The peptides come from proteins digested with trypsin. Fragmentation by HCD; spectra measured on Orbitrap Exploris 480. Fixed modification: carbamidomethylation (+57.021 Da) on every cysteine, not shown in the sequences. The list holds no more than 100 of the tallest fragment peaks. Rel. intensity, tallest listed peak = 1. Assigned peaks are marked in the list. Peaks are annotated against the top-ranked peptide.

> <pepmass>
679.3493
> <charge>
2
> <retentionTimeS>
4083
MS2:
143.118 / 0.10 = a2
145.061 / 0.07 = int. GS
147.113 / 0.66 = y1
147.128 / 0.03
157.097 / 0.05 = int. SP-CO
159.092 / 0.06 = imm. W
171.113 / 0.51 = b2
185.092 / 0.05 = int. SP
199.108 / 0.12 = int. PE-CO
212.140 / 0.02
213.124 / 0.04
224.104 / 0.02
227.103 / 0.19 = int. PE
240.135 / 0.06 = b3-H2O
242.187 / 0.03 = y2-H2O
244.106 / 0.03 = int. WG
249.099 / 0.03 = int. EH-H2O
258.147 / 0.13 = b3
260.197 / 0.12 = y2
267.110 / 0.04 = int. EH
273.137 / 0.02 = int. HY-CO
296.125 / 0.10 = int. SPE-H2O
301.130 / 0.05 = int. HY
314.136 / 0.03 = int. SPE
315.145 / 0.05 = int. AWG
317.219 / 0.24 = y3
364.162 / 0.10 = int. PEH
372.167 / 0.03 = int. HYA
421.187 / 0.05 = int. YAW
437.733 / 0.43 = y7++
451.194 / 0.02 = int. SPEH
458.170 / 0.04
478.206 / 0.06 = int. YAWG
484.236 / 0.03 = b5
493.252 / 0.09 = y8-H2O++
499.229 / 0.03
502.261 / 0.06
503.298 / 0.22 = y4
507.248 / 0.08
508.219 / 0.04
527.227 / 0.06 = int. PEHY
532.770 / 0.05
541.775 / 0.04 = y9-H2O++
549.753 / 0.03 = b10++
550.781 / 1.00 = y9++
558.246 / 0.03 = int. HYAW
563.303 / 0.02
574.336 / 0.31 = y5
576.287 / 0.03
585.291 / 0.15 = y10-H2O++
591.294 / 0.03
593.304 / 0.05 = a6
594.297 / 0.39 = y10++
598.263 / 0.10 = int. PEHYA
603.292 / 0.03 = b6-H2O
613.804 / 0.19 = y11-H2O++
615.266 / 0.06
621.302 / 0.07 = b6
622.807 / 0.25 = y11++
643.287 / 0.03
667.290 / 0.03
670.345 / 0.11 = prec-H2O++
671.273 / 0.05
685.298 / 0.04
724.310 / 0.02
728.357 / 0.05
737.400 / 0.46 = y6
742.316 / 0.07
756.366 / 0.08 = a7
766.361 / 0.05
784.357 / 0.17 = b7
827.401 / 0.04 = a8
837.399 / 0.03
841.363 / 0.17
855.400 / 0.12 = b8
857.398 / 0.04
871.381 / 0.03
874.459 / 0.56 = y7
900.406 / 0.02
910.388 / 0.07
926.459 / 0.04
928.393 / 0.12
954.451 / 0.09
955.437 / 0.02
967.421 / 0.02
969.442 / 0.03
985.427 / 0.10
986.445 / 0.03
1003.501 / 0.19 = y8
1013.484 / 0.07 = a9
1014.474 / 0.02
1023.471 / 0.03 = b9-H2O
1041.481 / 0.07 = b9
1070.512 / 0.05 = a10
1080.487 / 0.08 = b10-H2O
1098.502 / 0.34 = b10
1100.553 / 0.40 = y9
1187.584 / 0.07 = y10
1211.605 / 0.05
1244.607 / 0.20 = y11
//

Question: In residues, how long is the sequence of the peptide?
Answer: Number of residues: 12.

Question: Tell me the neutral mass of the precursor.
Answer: Computed: 1356.684 Da. Method: (m/z − 1.00728) × 2.

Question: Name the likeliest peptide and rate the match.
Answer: IGSPEHYAWGIK
Confidence in the match: very high, 99%

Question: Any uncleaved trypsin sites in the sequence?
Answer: Missed sites: 0.